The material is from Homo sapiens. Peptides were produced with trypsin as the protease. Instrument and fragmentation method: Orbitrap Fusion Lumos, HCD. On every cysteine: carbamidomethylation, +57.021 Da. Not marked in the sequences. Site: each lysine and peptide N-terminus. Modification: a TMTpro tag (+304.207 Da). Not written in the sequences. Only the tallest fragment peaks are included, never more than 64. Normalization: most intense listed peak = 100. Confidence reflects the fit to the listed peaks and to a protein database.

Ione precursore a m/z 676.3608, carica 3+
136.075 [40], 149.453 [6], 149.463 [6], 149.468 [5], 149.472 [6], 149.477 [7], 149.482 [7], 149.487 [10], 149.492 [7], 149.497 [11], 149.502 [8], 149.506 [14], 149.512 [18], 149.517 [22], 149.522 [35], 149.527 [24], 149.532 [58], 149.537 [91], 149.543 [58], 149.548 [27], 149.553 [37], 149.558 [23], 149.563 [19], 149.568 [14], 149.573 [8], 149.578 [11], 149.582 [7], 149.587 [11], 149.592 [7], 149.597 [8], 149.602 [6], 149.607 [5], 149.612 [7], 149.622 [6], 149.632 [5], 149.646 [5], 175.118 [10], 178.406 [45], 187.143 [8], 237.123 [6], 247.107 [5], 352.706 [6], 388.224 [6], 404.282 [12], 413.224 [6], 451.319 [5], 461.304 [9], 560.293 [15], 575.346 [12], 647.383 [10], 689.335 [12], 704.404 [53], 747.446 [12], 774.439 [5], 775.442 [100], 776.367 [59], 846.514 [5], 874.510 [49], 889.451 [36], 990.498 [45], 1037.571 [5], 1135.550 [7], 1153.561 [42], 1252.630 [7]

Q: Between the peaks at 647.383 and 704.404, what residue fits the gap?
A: Gap 57.021: glycine (G), residue mass 57.021.

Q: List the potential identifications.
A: VGWGAVYTLSEFTHR, probability 99%

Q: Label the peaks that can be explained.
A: 175.118 -> y1 | 413.224 -> y3 | 560.293 -> y4 | 689.335 -> y5 | 776.367 -> y6 | 889.451 -> y7 | 990.498 -> y8 | 1153.561 -> y9 | 1252.630 -> y10 | 404.282 -> b1 | 461.304 -> b2 | 647.383 -> b3 | 704.404 -> b4 | 775.442 -> b5 | 874.510 -> b6 | 1037.571 -> b7 | 1135.550 -> y9-H2O | 747.446 -> a5 | 846.514 -> a6 | 136.075 -> immonium Y

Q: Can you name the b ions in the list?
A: b1, b2, b3, b4, b5, b6 and b7.

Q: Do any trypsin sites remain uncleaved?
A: Missed sites: 0.